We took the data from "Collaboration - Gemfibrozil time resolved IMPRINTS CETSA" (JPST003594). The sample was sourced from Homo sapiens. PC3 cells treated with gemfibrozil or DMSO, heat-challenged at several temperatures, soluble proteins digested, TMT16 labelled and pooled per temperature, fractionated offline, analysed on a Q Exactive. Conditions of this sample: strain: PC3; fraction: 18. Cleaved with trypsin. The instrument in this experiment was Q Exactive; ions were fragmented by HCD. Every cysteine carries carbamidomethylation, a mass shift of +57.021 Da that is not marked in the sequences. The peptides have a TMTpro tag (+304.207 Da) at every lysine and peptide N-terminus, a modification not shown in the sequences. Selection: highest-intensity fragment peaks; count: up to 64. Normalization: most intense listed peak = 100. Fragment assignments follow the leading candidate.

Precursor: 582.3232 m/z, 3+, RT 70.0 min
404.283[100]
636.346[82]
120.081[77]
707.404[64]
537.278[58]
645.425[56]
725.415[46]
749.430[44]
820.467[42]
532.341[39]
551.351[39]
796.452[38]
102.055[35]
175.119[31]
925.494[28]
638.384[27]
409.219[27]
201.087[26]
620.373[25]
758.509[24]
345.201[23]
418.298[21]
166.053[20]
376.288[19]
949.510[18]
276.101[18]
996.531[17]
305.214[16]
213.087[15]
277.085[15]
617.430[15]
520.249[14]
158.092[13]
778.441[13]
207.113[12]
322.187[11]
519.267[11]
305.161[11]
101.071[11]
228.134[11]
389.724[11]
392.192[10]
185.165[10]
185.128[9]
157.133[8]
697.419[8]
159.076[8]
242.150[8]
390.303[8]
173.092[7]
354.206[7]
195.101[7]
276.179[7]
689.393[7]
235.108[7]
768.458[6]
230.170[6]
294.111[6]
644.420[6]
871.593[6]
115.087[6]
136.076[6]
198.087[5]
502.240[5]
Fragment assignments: b(1) = 404.283, y(5) = 636.346, immonium F = 120.081, b(4)-H2O = 707.404, y(4) = 537.278, b(4) = 725.415, y(6) = 749.430, y(7) = 820.467, b(2) = 551.351, b(5) = 796.452, immonium E = 102.055, y(1) = 175.119, b(6) = 925.494, b(3) = 638.384, y(3) = 409.219, int AE = 201.087, b(3)-H2O = 620.373, a(1) = 376.288, y(8) = 949.510, b(7) = 996.531, cleaved tag = 305.214, y(4)-NH3 = 520.249, y(1)-NH3 = 158.092, b(5)-H2O = 778.441, int FS-CO = 207.113, y(2) = 322.187, y(4)-H2O = 519.267, y(2)-NH3 = 305.161, immonium Q = 101.071, int VQ = 228.134, y(3)-NH3 = 392.192, int AL = 185.128, int AL-CO = 157.133, a(4) = 697.419, int SA = 159.076, int AE-CO = 173.092, int FS = 235.108, a(5) = 768.458
Leading candidate: VFSSAEALVQSFR
Est. probability: 0.99
Other candidates: none
Theoretical neutral mass: 1743.9480 Da | Precursor error: -0.1 ppm | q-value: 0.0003 | Species: Homo sapiens